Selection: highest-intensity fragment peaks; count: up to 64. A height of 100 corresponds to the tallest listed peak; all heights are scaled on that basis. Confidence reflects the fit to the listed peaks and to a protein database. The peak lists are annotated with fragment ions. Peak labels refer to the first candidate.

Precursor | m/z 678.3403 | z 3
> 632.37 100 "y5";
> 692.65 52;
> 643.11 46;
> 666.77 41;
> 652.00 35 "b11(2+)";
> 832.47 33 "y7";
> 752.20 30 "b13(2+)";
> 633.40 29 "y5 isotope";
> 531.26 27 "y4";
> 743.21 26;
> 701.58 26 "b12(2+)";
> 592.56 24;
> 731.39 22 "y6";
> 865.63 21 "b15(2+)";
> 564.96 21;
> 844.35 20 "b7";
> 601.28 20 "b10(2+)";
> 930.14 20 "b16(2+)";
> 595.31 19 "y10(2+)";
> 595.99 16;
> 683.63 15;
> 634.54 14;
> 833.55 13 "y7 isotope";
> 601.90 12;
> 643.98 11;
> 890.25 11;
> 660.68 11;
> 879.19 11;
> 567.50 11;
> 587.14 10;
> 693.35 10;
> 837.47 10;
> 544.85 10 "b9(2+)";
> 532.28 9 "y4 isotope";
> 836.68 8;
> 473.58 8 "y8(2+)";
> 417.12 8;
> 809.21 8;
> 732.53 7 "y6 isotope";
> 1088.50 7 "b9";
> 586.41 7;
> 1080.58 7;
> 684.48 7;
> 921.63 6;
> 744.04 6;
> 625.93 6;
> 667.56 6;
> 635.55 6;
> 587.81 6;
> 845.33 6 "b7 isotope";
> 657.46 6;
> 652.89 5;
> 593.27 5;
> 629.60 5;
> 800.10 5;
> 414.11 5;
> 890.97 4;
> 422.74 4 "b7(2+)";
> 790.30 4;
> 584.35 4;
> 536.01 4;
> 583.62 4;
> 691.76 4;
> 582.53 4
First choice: VHYENNSPFLTVTNLER
Chance of being right: 99%
Alternative assignments: none found
PTMs: none
Calculated monoisotopic mass: 2032.0014 Da
Matched intensity: 48%
Backbone bonds with an ion: 8 of 16
Measured neutral mass: 2031.999 Da

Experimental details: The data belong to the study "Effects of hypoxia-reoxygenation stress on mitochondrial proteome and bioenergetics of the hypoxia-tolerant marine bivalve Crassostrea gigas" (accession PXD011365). Taxon: Magallana gigas. Sample details: material: gill mitochondria; extract: phosphoprotein-enriched mitochondrial proteins. Enzyme used for proteolysis: trypsin. Expect fragment mass errors of up to 0.5 m/z.